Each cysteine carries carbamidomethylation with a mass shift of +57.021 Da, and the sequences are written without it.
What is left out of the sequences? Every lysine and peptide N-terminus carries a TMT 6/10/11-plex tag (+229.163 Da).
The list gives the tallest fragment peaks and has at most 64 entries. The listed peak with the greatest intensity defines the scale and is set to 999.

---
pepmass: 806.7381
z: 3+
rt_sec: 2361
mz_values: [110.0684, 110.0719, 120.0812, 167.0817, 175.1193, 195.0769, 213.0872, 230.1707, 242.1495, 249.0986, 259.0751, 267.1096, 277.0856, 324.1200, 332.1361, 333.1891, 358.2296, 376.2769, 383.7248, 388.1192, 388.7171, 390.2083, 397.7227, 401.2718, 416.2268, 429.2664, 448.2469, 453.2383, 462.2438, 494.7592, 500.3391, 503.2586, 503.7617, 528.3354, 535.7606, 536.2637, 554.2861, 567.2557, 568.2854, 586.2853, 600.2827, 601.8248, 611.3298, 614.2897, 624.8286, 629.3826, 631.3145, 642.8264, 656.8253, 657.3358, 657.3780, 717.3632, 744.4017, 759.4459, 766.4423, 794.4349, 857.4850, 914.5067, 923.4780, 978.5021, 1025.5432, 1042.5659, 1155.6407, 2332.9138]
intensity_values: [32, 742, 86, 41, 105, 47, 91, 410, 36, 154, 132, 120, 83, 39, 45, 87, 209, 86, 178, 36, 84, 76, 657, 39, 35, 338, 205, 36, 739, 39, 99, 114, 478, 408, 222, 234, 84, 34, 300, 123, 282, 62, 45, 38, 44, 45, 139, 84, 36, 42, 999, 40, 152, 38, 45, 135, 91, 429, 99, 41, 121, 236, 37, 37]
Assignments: 175.1193 (y1 +R), 333.1891 (y3 +GT), 567.2557 (y5 +SM[+15.9949]), 978.5021 (y9), 358.2296 (b1 +Q), 429.2664 (b2 +A), 528.3354 (b3 +V), 657.3780 (b4 +E), 794.4349 (b5 +H), 397.7227 (b5++), 923.4780 (b6 +E), 462.2438 (b6++), 535.7606 (b7++ +M[+15.9949]), 600.2827 (b8++ +E), 656.8253 (b9++ +I), 416.2268 (y4-CH4SO), 503.2586 (y5-CH4SO), 631.3145 (y6-CH4SO), 744.4017 (y7-CH4SO), 857.4850 (y8-CH4SO), 914.5067 (y9-CH4SO), 1042.5659 (y10-CH4SO), 388.7171 (b5-H2O++), 453.2383 (b6-H2O++), 401.2718 (a2), 500.3391 (a3), 629.3826 (a4), 766.4423 (a5), 242.1495 (int IQ), 249.0986 (int EH-H2O), 259.0751 (int EM[+15.9949]-H2O), 267.1096 (int EH), 277.0856 (int EM[+15.9949]), 110.0719 (H immonium), 230.1707 (intact tag), 536.2637 (b7++ isotope)
Peptide: QAVEHEM[+15.9949]EIQGLLQSM[+15.9949]GTR (confidence 99%)
Share of listed intensity explained: 75%
Bond coverage: 13 of 18
Species: Mus musculus
Observed mass: 2417.192 Da

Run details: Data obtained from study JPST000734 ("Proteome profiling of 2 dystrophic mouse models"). The sample is from Mus musculus. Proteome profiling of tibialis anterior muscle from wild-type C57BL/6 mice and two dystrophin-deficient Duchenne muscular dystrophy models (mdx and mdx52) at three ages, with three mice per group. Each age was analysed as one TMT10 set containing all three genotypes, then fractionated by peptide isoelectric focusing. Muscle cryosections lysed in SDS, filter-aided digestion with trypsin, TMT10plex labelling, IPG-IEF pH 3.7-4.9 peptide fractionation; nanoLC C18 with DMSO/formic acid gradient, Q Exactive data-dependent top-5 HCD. Conditions of this sample: strain: C57BL/6 background; material: tibialis anterior muscle; health: mixed: healthy and Duchenne muscular dystrophy models; time: 80 weeks of age; multiplexed genotypes: wild type, mdx, mdx52 (3 mice each); fraction: IEF fraction 67. Proteolysis was carried out with trypsin. Peptides were fragmented with HCD and the spectra were recorded on Q Exactive.